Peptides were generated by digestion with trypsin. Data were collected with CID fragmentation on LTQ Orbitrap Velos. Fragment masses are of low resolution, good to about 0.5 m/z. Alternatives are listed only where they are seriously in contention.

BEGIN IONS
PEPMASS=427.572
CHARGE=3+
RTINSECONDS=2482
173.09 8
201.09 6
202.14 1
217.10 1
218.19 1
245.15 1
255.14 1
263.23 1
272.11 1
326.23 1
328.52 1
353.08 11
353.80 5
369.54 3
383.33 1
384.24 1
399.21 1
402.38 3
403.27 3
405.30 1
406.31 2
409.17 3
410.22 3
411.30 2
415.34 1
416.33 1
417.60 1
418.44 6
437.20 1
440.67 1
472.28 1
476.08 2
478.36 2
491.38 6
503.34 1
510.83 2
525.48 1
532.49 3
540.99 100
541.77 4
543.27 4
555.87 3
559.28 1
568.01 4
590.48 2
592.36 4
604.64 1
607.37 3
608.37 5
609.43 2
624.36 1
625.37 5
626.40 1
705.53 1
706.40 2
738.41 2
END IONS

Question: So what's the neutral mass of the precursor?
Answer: 1279.694 Da = 3 × (m/z − 1.00728).

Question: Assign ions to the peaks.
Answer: 201.09 = y2-NH3, 353.08 = b3-H2O, 402.38 = b7++, 532.49 = b9++, 543.27 = b5, 568.01 = b10++, 625.37 = y5, 626.40 = y5 13C, 738.41 = y6

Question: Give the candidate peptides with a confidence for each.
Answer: RVDTALM(ox)FIAK
P(correct): 0.99
Close rivals: none close

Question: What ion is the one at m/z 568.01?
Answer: The ion b10++ gives the peak at m/z 568.01; it corresponds to the first 10 residues (RVDTALMFIA), charge 2+.

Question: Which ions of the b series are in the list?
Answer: b5, b7, b9 and b10.

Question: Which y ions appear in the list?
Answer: y5 and y6.